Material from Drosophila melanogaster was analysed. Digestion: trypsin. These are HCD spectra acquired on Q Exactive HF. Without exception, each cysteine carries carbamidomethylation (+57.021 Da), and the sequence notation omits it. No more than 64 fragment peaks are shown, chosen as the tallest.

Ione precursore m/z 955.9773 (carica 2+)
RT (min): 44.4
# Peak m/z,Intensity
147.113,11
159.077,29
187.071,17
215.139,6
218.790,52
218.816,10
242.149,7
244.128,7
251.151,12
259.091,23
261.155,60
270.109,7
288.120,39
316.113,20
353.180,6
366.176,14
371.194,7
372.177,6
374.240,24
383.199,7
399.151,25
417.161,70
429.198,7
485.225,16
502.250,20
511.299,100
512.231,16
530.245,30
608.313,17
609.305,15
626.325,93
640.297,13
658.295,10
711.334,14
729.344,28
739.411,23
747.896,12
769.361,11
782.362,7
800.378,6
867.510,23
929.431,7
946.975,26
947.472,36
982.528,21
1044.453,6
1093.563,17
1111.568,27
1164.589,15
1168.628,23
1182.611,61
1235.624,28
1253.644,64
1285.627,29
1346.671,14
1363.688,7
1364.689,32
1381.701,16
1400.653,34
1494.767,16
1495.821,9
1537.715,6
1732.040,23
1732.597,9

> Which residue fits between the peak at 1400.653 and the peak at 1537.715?
The gap comes to 137.062. The residue that fits is histidine (H), residue mass 137.059.

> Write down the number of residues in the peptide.
Residues: 17.

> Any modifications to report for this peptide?
Yes, namely deamidation on N13.

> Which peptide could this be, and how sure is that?
TGEELQAAEDKIN[Deamidated]HLNK (99%)

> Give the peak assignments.
511.299	y4
626.325	y5
417.161	b4
1253.644	y11
1182.611	y10
261.155	y2
288.120	b3
947.472	precursor-NH3^2
1400.653	b13
1364.689	y12-NH3
530.245	b5
159.077	b2
1285.627	b12
1235.624	y11-H2O
729.344	b7
1111.568	y9
946.975	precursor-H2O^2
399.151	b4-H2O
374.240	y3
867.510	y7
259.091	int(EE)
739.411	y6
982.528	y8
502.250	a5
316.113	int(GEE)
1093.563	y9-H2O
187.071	int(GE)
1381.701	y12
512.231	b5-H2O
609.305	y5-NH3
1164.589	y10-H2O
711.334	b7-H2O
366.176	int(IN[Deamidated]H)
640.297	b6-H2O
251.151	int(HL)
747.896	y13^2
769.361	b14^2
147.113	y1
782.362	b8-H2O
1363.688	y12-H2O
270.109	b3-H2O
244.128	y2-NH3
929.431	b9
429.198	int(GEEL)
371.194	int(ELQ)
242.149	int(LQ)
1044.453	b10
1537.715	b14
800.378	b8
353.180	int(ELQ-H2O)
372.177	int(EEL)

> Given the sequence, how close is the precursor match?
That is an error of +1.0 ppm, since the calculated m/z is 955.9763.

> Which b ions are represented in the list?
b2, b3, b4, b5, b7, b8, b9, b10, b12, b13 and b14.

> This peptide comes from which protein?
Myosin heavy chain, muscle (Mhc, P05661), residues 1005 to 1021 (shared; other genes: 2).